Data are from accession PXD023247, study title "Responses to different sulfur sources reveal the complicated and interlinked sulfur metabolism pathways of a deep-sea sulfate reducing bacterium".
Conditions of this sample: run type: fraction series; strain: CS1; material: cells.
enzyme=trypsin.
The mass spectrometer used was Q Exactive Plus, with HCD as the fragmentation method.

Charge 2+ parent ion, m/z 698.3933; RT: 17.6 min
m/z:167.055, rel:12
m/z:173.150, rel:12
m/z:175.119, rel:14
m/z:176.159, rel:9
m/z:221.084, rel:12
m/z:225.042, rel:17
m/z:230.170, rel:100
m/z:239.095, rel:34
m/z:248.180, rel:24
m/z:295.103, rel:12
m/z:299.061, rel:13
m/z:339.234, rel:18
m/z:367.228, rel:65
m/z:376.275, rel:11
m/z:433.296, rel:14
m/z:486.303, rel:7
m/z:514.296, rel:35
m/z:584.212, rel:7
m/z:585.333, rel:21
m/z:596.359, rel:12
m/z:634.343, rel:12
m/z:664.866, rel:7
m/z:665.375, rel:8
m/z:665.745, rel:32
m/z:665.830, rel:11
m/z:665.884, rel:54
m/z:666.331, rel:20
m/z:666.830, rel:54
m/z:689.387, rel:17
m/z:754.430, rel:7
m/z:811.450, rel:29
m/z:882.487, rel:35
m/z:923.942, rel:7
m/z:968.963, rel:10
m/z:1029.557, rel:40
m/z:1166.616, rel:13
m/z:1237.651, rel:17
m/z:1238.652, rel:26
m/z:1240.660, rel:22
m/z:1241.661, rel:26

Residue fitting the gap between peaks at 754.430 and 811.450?
The difference is 57.020, which corresponds to glycine (G), residue mass 57.021.

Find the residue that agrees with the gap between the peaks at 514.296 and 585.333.
The gap amounts to 71.037; the matching residue is alanine (A) at residue mass 71.037.

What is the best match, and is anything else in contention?
1. (tmt)-HFAGGTYGK(tmt) - 0.99

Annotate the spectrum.
- whole tag, 230.170
- a(1), 339.234
- b(1), 367.228
- y(1), 376.275
- y(2), 433.296
- a(2), 486.303
- b(2), 514.296
- b(3), 585.333
- y(3), 596.359
- p-H2O^2, 689.387
- y(5), 754.430
- y(6), 811.450
- y(7), 882.487
- y(8), 1029.557

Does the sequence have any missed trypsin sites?
There are none.